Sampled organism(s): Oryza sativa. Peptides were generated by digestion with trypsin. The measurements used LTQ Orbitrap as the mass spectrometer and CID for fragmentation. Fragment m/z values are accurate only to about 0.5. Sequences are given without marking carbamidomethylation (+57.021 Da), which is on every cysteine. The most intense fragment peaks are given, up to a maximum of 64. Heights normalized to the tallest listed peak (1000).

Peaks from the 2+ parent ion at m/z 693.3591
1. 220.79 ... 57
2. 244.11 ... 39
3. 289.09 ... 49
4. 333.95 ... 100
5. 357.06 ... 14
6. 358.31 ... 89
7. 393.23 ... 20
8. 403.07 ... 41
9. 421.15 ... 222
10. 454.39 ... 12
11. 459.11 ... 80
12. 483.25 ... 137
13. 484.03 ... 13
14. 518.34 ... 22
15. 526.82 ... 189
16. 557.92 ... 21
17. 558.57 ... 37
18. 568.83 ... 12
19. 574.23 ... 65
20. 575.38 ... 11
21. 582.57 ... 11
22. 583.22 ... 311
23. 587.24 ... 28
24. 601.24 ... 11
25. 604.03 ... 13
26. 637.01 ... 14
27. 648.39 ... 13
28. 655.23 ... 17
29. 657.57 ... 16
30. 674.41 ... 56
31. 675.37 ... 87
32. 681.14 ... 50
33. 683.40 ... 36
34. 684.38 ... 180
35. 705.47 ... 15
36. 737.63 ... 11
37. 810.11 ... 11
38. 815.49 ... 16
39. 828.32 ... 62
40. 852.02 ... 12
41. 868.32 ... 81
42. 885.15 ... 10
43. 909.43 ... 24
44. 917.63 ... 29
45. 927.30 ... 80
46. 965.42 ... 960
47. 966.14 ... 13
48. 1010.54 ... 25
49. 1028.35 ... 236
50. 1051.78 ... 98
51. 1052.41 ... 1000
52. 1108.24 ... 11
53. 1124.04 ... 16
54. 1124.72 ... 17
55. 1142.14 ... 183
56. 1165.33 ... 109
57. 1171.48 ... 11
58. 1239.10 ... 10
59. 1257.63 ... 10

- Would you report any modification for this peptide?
  No.

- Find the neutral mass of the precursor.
  By the relation M = (m/z − 1.00728) × 2, M is 1384.704 Da.

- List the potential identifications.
  GYISPYFVTNPK
Match confidence: almost certain, 99%
Next best: n/a

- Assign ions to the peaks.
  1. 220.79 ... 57 [b2]
2. 244.11 ... 39 [y2]
3. 289.09 ... 49 [?]
4. 333.95 ... 100 [b3]
5. 357.06 ... 14 [?]
6. 358.31 ... 89 [y3]
7. 393.23 ... 20 [a4]
8. 403.07 ... 41 [b4-H2O]
9. 421.15 ... 222 [b4]
10. 454.39 ... 12 [?]
11. 459.11 ... 80 [y4]
12. 483.25 ... 137 [y8(2+)]
13. 484.03 ... 13 [?]
14. 518.34 ... 22 [?]
15. 526.82 ... 189 [y9(2+)]
16. 557.92 ... 21 [?]
17. 558.57 ... 37 [?]
18. 568.83 ... 12 [?]
19. 574.23 ... 65 [y10-H2O(2+)]
20. 575.38 ... 11 [?]
21. 582.57 ... 11 [?]
22. 583.22 ... 311 [y10(2+)]
23. 587.24 ... 28 [?]
24. 601.24 ... 11 [?]
25. 604.03 ... 13 [?]
26. 637.01 ... 14 [?]
27. 648.39 ... 13 [?]
28. 655.23 ... 17 [?]
29. 657.57 ... 16 [?]
30. 674.41 ... 56 [?]
31. 675.37 ... 87 [?]
32. 681.14 ... 50 [b6]
33. 683.40 ... 36 [?]
34. 684.38 ... 180 [p-H2O(2+)]
35. 705.47 ... 15 [?]
36. 737.63 ... 11 [?]
37. 810.11 ... 11 [?]
38. 815.49 ... 16 [?]
39. 828.32 ... 62 [b7]
40. 852.02 ... 12 [?]
41. 868.32 ... 81 [y7]
42. 885.15 ... 10 [?]
43. 909.43 ... 24 [b8-H2O]
44. 917.63 ... 29 [?]
45. 927.30 ... 80 [b8]
46. 965.42 ... 960 [y8]
47. 966.14 ... 13 [?]
48. 1010.54 ... 25 [b9-H2O]
49. 1028.35 ... 236 [b9]
50. 1051.78 ... 98 [?]
51. 1052.41 ... 1000 [y9]
52. 1108.24 ... 11 [?]
53. 1124.04 ... 16 [?]
54. 1124.72 ... 17 [?]
55. 1142.14 ... 183 [b10]
56. 1165.33 ... 109 [y10]
57. 1171.48 ... 11 [?]
58. 1239.10 ... 10 [?]
59. 1257.63 ... 10 [?]

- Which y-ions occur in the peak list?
  y2, y3, y4, y7, y8, y9 and y10.